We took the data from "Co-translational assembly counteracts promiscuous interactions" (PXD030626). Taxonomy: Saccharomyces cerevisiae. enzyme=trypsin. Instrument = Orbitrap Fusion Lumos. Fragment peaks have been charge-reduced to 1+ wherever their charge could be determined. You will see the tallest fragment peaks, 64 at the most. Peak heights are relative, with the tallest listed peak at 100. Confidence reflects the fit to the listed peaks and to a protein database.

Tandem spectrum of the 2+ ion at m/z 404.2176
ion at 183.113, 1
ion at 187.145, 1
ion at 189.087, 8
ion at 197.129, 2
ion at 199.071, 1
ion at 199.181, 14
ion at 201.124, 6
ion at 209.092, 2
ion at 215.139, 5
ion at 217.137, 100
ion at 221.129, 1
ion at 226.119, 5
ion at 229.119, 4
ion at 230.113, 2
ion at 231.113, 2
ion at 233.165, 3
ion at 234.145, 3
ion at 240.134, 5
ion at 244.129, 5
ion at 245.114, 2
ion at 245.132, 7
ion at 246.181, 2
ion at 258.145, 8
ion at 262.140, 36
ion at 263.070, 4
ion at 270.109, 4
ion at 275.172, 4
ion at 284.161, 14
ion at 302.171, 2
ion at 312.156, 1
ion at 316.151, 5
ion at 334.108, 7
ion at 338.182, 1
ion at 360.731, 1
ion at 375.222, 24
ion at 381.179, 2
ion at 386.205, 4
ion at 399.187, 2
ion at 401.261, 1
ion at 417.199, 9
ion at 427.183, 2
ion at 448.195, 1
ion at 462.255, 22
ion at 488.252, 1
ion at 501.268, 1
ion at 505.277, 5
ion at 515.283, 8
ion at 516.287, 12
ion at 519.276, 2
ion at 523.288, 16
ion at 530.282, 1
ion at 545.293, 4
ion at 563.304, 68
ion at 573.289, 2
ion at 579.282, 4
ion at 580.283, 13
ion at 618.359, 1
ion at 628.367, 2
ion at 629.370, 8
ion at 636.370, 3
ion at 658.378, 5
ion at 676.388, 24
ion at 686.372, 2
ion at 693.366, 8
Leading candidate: MITSLDK - high
Theoretical neutral mass: 806.4208 Da
Mass error: -0.2 ppm
Share of listed intensity explained: 67%
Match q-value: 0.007
From protein: ARF guanine-nucleotide exchange factor 2 (GEA2, P39993)
Organism: Saccharomyces cerevisiae
Order taken from the database: D6-K7
Ions assigned: 262.14 y2+ +DK; 375.22 y3+ +L; 462.26 y4+ +S; 563.30 y5+ +T; 676.39 y6+ +I; 245.13 b2+ +MI; 244.13 y2-H2O+; 245.11 y2-NH3+; 545.29 y5-H2O+; 658.38 y6-H2O+; 217.14 a2+; 183.11 internal SL-H2O; 187.15 internal IT-CO; 189.09 internal TS; 197.13 internal IT-H2O; 201.12 internal SL; 215.14 internal IT; 229.12 internal LD; 284.16 internal ITS-H2O; 302.17 internal ITS; 316.15 internal SLD; 417.20 internal TSLD